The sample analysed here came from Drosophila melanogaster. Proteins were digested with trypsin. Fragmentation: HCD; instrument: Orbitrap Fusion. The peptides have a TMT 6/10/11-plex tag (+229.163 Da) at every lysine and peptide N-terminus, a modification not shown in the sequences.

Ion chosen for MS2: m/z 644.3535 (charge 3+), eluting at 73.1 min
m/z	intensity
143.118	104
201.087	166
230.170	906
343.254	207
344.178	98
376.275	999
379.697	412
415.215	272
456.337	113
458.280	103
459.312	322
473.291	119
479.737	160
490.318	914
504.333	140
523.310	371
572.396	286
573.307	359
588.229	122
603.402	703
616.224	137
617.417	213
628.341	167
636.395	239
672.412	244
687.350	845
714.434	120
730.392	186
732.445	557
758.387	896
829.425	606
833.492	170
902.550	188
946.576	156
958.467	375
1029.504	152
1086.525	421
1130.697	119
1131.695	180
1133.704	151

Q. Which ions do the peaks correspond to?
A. {"376.275": "y1 +K", "490.318": "y2 +N", "603.402": "y3 +L", "732.445": "y4 +E", "902.550": "y6 +GL", "458.280": "b2 +DL", "573.307": "b3 +D", "687.350": "b4 +N", "758.387": "b5 +A", "829.425": "b6 +A", "958.467": "b7 +E", "1029.504": "b8 +A", "1086.525": "b9 +G", "473.291": "y2-NH3", "714.434": "y4-H2O", "730.392": "a5", "201.087": "int AE", "230.170": "tag ion"}

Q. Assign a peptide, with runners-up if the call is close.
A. DLDNAAEAGLELNK
Confidence in the match: 98%

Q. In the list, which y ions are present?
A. y1, y2, y3, y4 and y6.

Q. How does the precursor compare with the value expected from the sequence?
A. The expected m/z is 644.3544, making the error -1.4 ppm.

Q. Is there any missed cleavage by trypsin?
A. None were missed.

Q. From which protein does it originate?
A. Transport and Golgi organization protein 1 (Tango1, Q9VMA7), residues 899 to 912.